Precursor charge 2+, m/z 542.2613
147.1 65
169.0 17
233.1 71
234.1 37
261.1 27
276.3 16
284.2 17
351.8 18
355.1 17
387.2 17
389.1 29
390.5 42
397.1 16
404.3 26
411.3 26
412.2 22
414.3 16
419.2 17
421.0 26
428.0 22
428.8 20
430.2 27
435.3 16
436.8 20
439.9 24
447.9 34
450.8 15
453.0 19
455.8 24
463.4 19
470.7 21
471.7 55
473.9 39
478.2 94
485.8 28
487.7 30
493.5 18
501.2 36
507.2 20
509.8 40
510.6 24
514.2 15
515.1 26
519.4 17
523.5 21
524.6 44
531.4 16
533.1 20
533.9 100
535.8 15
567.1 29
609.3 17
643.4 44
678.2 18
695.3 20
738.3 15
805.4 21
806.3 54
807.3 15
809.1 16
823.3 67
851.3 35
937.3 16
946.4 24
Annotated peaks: 147.1: y1, 567.1: y4, 284.2: y4(2+), 695.3: y5, 823.3: y6, 261.1: b2, 389.1: b3, 937.3: b7, 678.2: y5-NH3, 233.1: a2, 533.1: prec-H2O(2+)
Leading candidate: M[+15.9949]LQQYQEK
Probability correct: 0.99
Elemental formula: C46H74N12O16S; Calculated monoisotopic mass: 1082.5066 Da; Protein: Chaperone protein HtpG (htpG, D6GTD1); Neutral mass: 1082.508 Da; Residues whose order the peaks leave open: M1-L2, Y5-E7

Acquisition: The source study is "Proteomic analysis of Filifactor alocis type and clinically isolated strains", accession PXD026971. The sample was obtained from Filifactor alocis. Recorded for this sample: material: cells; medium: fastidious anaerobe agar; time: 3 days; extract: tryptic digest (PreOmics iST). Peptides were generated by digestion with trypsin. For these measurements the instrument was Orbitrap Fusion and fragmentation was done by HCD. Low-resolution MS/MS; allow 0.5 m/z on fragment masses.